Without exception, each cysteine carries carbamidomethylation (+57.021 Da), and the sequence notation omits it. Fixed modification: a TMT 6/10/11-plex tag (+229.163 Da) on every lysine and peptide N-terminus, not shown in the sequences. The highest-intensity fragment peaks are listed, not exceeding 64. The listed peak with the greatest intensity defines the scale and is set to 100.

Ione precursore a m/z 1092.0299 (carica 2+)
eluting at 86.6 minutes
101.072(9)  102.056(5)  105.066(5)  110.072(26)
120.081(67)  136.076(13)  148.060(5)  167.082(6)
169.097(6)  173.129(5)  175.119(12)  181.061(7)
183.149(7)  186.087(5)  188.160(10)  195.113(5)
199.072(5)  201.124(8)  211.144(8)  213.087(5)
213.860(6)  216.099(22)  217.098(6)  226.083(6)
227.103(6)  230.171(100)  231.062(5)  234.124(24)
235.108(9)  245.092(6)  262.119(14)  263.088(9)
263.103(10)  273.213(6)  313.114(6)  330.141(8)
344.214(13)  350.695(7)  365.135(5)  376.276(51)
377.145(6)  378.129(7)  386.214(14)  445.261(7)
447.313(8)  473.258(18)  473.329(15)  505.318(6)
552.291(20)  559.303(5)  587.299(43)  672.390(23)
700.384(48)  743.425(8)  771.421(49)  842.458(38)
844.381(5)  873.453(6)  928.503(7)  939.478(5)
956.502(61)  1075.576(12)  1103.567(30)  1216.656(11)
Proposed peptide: NENLAANFLLSQNFDDE - very strong, 99%
Elemental formula: C92[13C]4H144N23[15N]O34
Monoisotopic mass: 2182.0381 Da
Mass error: +3.3 ppm
Source protein: UV excision repair protein RAD23 homolog A (Rad23a, P54726)
Location: 347-363
Neutral mass: 2182.045 Da
Order not fixed by the main ion series: L10-D15
Identified fragments: 101.072 = Imm-Q; 102.056 = Imm-E; 120.081 = Imm-F; 148.060 = y1+; 173.129 = internal LS-CO; 186.087 = internal AN; 201.124 = internal LS; 216.099 = internal SQ; 230.171 = cleaved tag; 231.062 = internal DD; 234.124 = internal NF-CO; 235.108 = internal FD-CO; 262.119 = internal NF; 263.088 = y2+; 263.103 = internal FD; 330.141 = internal SQN; 344.214 = b1+; 377.145 = internal NFD; 378.129 = internal FDD; 445.261 = a2+; 473.258 = b2+; 559.303 = a3+; 587.299 = b3+; 672.390 = a4+; 700.384 = b4+; 743.425 = a5+; 771.421 = b5+; 842.458 = b6+; 928.503 = a7+; 939.478 = b7-NH3+; 956.502 = b7+; 1075.576 = a8+; 1103.567 = b8+; 1216.656 = b9+

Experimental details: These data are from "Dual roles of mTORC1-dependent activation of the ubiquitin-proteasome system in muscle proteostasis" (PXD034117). The sample under study is from Mus musculus. Conditions of this sample: material: skeletal muscle. Cleaved with trypsin. These spectra were measured on Q Exactive HF.